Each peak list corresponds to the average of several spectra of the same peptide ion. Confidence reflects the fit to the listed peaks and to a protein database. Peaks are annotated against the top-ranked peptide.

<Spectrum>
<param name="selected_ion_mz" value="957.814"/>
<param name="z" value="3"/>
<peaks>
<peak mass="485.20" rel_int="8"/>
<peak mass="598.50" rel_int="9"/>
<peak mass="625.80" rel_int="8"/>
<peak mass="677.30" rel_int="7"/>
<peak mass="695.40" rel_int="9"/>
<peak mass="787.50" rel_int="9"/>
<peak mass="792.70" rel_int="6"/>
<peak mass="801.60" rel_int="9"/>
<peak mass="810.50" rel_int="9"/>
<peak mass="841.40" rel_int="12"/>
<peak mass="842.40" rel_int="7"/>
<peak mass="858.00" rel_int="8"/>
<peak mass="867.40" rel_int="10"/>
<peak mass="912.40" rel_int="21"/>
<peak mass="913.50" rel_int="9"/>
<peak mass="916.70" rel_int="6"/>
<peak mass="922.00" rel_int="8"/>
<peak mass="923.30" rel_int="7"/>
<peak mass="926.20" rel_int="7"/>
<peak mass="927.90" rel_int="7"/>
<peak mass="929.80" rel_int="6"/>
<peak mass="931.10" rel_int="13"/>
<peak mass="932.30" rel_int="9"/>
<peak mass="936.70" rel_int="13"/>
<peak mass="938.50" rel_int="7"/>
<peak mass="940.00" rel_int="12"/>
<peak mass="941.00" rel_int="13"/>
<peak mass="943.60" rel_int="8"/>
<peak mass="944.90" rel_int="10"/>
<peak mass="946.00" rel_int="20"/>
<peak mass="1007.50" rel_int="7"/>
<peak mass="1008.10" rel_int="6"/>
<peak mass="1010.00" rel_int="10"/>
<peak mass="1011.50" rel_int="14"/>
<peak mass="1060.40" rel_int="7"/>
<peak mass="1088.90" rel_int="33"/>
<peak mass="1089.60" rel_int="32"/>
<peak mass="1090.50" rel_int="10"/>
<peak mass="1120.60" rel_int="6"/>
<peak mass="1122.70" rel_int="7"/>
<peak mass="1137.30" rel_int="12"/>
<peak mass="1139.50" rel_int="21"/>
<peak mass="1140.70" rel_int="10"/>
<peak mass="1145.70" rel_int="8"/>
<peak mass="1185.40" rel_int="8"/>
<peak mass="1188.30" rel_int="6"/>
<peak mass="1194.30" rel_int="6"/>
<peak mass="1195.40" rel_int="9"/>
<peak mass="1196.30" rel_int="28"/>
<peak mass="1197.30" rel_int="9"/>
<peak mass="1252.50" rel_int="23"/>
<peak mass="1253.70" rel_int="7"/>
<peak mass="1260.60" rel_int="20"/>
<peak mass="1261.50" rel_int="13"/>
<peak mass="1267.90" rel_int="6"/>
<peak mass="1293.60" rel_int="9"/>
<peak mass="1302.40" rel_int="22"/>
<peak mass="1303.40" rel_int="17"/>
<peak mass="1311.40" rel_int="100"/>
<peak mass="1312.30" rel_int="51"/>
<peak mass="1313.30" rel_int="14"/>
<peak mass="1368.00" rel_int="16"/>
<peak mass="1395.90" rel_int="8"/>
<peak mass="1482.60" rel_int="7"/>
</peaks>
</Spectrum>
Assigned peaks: 485.20 y3 +FYR, 841.40 y6 +NEL, 912.40 y7 +A, 1011.50 y8 +V, 1139.50 y9 +Q, 1252.50 y10 +L, 1010.00 y17(2+), 1060.40 y18(2+) +T, 1088.90 y19(2+) +G, 1145.70 y20(2+) +L, 1196.30 y21(2+) +T, 1260.60 y22(2+) +E, 1311.40 y23(2+) +T, 1368.00 y24(2+) +L, 598.50 b11(2+), 1482.60 b14 +AES, 810.50 b15(2+) +H, 867.40 b16(2+) +L, 931.10 b17(2+) +Q, 1194.30 b22(2+), 943.60 y16-H2O(2+), 677.30 b6-H2O, 858.00 b16-H2O(2+), 922.00 b17-H2O(2+), 695.40 b6 or y11(2+), 842.40 y6 M+1, 913.50 y7 M+1, 1140.70 y9 M+1, 1253.70 y10 M+1
Candidate sequences:
1) HLTETLGTDNLAESHLQVANELFYR (prob. 0.99)
Calculated mass: 2870.4199 Da | Explained intensity: 53% | Bond coverage: 16 of 24

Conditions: organism=Escherichia coli. Tandem mass spectra were obtained by CID. MS2 resolution: low (0.5 m/z tolerance).